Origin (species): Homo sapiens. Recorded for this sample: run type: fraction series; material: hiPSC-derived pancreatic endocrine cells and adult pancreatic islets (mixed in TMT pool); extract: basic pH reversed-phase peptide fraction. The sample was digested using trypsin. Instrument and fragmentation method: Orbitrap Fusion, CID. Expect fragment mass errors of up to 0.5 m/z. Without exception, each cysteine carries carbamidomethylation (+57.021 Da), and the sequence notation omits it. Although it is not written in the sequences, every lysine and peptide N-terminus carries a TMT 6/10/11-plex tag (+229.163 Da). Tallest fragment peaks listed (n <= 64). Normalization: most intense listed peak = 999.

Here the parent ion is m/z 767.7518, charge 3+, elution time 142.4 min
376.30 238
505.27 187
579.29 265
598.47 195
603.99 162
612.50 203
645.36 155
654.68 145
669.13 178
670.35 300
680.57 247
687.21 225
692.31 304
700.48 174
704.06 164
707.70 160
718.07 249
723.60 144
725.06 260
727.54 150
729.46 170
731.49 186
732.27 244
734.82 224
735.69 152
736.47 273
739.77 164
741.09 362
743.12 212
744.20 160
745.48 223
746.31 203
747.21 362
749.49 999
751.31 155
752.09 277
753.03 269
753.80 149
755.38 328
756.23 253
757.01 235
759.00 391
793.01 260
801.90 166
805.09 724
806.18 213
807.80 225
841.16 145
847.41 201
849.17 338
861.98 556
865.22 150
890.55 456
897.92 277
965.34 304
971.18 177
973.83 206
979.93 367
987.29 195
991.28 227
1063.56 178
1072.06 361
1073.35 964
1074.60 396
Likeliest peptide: LSTRPPPNMICLLGPSYR
Match confidence: 0.99
Modified residues: only the fixed ones | Elemental formula: C99[13C]4H170N27[15N]O27S2 | Backbone bonds with an ion: 7 of 17 | Protein: Bromodomain-containing protein 7 (BRD7, Q9NPI1) | Residues: 564-581 | Neutral mass: 2300.234 Da
Peak identities:
  579.29 y5
  612.50 b9++
  669.13 b10++
  687.21 b4
  692.31 y6
  805.09 y7 or b12++
  807.80 y14++
  861.98 b13++
  890.55 b14++
  965.34 y8
  979.93 y17++